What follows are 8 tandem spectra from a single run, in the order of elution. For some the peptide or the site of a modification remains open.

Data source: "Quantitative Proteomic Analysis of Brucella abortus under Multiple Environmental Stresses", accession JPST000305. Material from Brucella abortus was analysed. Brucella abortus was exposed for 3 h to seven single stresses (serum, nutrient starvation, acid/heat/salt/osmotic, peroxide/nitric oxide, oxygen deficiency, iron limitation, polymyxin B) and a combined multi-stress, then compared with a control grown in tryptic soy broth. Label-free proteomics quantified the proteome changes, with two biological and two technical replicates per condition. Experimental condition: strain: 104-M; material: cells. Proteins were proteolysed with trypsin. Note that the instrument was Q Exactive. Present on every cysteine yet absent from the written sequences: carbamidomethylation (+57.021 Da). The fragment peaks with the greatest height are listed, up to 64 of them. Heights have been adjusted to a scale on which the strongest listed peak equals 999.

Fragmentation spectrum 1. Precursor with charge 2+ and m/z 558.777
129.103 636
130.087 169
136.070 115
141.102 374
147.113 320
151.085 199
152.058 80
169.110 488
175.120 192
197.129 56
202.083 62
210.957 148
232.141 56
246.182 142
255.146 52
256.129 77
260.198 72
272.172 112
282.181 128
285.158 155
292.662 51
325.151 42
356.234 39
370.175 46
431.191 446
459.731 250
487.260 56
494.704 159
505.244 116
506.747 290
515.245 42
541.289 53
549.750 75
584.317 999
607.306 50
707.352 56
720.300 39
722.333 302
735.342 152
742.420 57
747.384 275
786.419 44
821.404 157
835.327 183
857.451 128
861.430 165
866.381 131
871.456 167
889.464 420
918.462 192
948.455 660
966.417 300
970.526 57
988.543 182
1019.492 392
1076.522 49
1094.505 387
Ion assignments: y(1) 175.120, y(2) 272.172, y(4) 487.260, y(5) 584.317, y(5)^2 292.662, y(6) 747.384, y(7) 861.430, y(8) 948.455, y(9) 1019.492, b(3) 256.129, b(4) 370.175, y(2)-NH3 255.146, b(2)-H2O 151.085, a(2) 141.102
Putative IDs:
#1 PASNYPSQPR (prob. 99%)
Theoretical neutral mass: 1115.5360 Da | Share of listed intensity explained: 34% | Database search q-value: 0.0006 | Stretches of unproven order: S7-Q8

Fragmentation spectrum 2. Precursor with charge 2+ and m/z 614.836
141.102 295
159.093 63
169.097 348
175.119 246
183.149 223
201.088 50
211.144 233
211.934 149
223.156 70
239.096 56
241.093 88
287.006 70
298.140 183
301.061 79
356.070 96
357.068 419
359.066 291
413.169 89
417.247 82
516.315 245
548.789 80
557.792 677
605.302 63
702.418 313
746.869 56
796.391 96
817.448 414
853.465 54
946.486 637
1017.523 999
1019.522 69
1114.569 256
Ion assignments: y(1) 175.119, y(3) 417.247, y(4) 516.315, y(6) 702.418, y(7) 817.448, y(8) 946.486, y(9) 1017.523, y(10) 1114.569, y(10)^2 557.792, b(2) 211.144, y(10)-H2O^2 548.789, a(2) 183.149, PA-CO internal 141.102, PA internal 169.097, AE internal 201.088, PAE internal 298.140, PAED internal 413.169
Putative IDs:
#1 LPAEDSVVLER with an M+1 precursor (prob. 99%)
Theoretical neutral mass: 1226.6507 Da | Share of listed intensity explained: 76% | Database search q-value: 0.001 | Stretches of unproven order: S6-V7, L9-E10

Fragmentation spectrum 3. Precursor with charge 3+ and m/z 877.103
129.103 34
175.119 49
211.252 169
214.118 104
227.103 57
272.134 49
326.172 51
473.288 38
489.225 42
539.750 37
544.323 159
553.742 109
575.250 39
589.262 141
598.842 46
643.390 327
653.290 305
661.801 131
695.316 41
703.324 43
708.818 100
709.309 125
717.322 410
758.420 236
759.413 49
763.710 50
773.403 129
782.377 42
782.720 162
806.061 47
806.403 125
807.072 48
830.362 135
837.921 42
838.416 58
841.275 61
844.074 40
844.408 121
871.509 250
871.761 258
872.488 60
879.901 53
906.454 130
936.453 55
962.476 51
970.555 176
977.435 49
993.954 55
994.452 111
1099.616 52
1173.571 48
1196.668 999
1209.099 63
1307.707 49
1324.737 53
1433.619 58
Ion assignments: y(1) 175.119, y(4) 473.288, y(5) 544.323, y(6) 643.390, y(7) 758.420, y(8) 871.509, y(9) 970.555, y(10) 1099.616, y(11) 1196.668, y(11)^2 598.842, y(12) 1324.737, y(15)^2 837.921, y(16)^2 906.454, y(22)^3 806.061, y(23)^3 844.074, b(2) 214.118, b(10)^2 553.742, b(11)^2 589.262, b(12)^2 653.290, b(13) 1433.619, b(13)^2 717.322, b(15)^2 830.362, b(16)^2 879.901, b(17)^2 936.453, b(18)^2 993.954, y(2)-NH3 272.134, y(12)-NH3 1307.707, b(13)-NH3^2 708.818, PE internal 227.103, PEV internal 326.172, y(22)^3+i 806.403, y(15)^2+i 838.416, b(18)^2+i 994.452
Putative IDs:
#1 VNAGPNHQHEAQQPEVLDVAALNR with a sodium ion in place of a proton (+21.982 Da) (unlocalised) (prob. 90%)

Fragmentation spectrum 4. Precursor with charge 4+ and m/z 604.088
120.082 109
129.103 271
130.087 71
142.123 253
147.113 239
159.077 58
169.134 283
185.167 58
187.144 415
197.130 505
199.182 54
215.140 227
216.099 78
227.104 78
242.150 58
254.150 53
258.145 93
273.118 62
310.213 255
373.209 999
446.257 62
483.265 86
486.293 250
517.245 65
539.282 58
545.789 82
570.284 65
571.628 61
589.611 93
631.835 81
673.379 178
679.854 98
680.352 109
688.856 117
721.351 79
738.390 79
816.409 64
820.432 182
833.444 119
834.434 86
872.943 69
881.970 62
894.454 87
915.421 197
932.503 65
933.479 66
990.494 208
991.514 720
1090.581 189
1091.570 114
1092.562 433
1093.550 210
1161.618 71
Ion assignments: y(1) 147.113, y(4) 483.265, y(8) 833.444, y(9) 932.503, y(11) 1090.581, y(11)^2 545.789, y(12) 1161.618, y(13)^2 631.835, y(14)^2 688.856, y(15)^2 738.390, b(3) 242.150, y(1)-H2O 129.103, y(1)-NH3 130.087, y(2)-NH3 258.145, y(8)-NH3 816.409, y(14)-H2O^2 679.854, y(14)-NH3^2 680.352, y(19)-NH3^2 872.943
Putative IDs:
#1 AGIPVIVGTGAVNTASAVAHAAHAQK with an M+2 precursor (prob. 90%)
Theoretical neutral mass: 2410.3081 Da | Share of listed intensity explained: 22% | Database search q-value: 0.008 | Stretches of unproven order: A1-I3, P4-A11, S16-A17, A19-A22, H23-Q25

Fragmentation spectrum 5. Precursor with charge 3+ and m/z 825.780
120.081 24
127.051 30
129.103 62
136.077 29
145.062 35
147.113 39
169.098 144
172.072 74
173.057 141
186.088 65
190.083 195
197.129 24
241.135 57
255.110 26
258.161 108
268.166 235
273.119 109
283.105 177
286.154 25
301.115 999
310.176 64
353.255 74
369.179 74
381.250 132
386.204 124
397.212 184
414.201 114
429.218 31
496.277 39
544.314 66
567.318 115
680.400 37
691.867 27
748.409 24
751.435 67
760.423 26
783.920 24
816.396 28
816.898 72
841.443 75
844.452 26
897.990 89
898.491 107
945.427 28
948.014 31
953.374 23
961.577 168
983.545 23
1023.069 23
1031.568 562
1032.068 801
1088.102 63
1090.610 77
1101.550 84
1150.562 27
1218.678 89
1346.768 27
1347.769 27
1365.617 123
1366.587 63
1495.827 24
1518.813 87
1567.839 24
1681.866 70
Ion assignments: y(1) 147.113, y(2) 310.176, y(3) 397.212, y(4) 496.277, y(5) 567.318, y(6) 680.400, y(7) 751.435, y(9) 961.577, y(10) 1090.610, y(11) 1218.678, y(12) 1346.768, y(14) 1518.813, y(15) 1681.866, y(15)^2 841.443, y(16)^2 897.990, y(19)^2 1031.568, y(20)^2 1088.102, b(2) 173.057, b(3) 301.115, b(4) 414.201, y(1)-H2O 129.103, y(19)-NH3^2 1023.069, b(3)-H2O 283.105, a(2) 145.062, a(3) 273.119, a(4) 386.204, PA internal 169.098, GQ internal 186.088, PAV internal 268.166, IPAV internal 381.250, PAVIY internal 544.314, immonium Y 136.077, y(16)^2+i 898.491, y(19)^2+i 1032.068, y(12)+i 1347.769
Putative IDs:
#1 N[Deamidated]GQIPAVIYGDKQEPLAIAVSYK (prob. 95%)
Theoretical neutral mass: 2474.3057 Da | Share of listed intensity explained: 79% | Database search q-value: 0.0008 | Stretches of unproven order: N1-G2, P5-V7, G10-D11, P15-L16

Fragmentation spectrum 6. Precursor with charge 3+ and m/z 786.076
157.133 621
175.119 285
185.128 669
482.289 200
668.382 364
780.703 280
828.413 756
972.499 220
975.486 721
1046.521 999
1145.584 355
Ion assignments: y(1) 175.119, y(4) 482.289, y(6) 668.382, y(7) 828.413, y(8) 975.486, y(9) 1046.521, y(10) 1145.584, y(18)^2 972.499, b(2) 185.128, a(2) 157.133
Putative IDs:
#1 AILN[Deamidated]GNTLGQDLVAFCSVGLHR (prob. 85%)
Theoretical neutral mass: 2355.2005 Da | Share of listed intensity explained: 95% | Stretches of unproven order: A1-I2, L3-N4, G5-L12, S17-V18, G19-H21

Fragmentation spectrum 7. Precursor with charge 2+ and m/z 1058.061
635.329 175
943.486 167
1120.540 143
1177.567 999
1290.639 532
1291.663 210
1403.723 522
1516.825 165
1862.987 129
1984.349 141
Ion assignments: y(5) 635.329, y(10) 1120.540, y(11) 1177.567, y(12) 1290.639, y(13) 1403.723, y(14) 1516.825
Putative IDs:
#1 LGLEN[Deamidated]ALLIGGAEIDANFQR (prob. 90%)
Theoretical neutral mass: 2114.1008 Da | Share of listed intensity explained: 80% | Stretches of unproven order: L1-A6, G11-D15, A16-R20

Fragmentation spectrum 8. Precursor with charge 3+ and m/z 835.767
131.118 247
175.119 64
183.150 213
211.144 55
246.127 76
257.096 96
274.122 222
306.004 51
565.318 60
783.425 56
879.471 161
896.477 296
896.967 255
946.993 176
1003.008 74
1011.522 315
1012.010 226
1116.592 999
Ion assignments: y(1) 175.119, y(5) 565.318, y(8) 879.471, y(17)^2 896.477, y(18)^2 946.993, y(19)^2 1011.522, y(21)^2 1116.592, b(2) 274.122, y(19)-NH3^2 1003.008, a(2) 246.127, PI-CO internal 183.150, PI internal 211.144
Putative IDs:
#1 ICPIETPEGPNIGLINSLATFAR and a sodium ion in place of a proton (+21.982 Da), position not fixed by the fragments (prob. 40%)